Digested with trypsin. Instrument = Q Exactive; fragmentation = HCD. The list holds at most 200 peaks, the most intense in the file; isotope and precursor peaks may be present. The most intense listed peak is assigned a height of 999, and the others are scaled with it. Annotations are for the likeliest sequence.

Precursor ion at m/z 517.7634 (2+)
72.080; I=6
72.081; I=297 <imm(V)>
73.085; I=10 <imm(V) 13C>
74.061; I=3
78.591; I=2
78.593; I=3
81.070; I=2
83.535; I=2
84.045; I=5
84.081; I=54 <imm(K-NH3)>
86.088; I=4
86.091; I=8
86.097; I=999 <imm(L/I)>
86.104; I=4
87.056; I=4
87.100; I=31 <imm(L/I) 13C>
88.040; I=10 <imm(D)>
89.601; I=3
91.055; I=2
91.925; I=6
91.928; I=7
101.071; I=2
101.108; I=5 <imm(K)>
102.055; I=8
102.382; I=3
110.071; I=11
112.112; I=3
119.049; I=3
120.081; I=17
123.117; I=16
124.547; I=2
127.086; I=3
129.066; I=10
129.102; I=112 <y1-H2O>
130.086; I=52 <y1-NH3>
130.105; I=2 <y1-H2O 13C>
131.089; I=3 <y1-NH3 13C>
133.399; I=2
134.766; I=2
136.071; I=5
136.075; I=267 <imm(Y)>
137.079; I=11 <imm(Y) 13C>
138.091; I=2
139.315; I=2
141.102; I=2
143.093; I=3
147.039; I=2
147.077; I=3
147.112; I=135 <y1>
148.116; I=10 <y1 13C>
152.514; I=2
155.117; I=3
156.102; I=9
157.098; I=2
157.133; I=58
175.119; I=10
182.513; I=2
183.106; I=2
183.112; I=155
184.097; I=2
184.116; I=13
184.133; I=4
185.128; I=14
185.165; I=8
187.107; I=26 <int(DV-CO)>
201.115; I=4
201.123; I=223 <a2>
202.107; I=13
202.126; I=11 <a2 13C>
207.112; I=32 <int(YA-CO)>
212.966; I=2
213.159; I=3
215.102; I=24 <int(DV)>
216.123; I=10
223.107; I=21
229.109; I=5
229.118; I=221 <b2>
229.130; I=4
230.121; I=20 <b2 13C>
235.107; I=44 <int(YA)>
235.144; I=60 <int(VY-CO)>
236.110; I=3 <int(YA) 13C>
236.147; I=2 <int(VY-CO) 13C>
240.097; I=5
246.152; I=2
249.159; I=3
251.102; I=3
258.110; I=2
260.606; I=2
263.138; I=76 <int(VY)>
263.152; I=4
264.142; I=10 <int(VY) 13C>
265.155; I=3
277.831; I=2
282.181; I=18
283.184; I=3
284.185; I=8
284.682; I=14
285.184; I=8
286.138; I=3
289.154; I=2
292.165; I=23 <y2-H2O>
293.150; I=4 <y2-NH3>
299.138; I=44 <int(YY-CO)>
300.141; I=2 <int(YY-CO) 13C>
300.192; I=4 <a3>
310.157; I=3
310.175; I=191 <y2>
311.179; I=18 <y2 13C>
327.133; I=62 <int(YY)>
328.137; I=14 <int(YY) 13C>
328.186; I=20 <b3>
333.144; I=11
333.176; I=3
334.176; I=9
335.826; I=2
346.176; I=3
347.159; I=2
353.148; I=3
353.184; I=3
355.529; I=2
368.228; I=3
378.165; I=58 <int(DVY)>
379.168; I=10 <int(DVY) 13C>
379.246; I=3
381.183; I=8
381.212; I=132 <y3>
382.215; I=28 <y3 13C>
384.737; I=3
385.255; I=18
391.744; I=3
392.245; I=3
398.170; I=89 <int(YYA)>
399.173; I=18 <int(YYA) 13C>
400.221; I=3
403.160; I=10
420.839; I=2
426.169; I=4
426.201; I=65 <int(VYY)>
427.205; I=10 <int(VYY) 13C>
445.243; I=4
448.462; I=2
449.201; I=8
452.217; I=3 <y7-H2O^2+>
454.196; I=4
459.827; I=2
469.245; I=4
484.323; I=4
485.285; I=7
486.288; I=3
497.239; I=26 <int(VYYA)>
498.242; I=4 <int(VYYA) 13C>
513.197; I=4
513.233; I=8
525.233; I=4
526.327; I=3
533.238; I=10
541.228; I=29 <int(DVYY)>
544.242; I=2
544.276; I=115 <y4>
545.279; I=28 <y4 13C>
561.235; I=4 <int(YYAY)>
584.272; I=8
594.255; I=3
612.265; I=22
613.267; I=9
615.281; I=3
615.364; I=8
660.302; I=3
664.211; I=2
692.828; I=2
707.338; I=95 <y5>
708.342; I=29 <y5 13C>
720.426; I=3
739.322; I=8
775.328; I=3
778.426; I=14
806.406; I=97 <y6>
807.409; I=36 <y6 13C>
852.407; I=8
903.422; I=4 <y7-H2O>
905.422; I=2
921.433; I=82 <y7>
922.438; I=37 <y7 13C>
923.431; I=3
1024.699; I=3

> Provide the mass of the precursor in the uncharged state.
1033.512 Da [(m/z − 1.00728) × 2].

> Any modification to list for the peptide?
No, none.

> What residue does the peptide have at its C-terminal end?
That is lysine (K).

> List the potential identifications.
LDVYYAYK (very strong, 99%)

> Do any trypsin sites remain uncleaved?
None present.

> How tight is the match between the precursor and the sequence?
We calculate m/z 517.7633, so the error is +0.2 ppm.

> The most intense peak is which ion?
The ion at m/z 86.097 is imm(L/I), corresponding to the immonium ion of leucine or isoleucine.

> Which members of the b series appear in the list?
b2 and b3.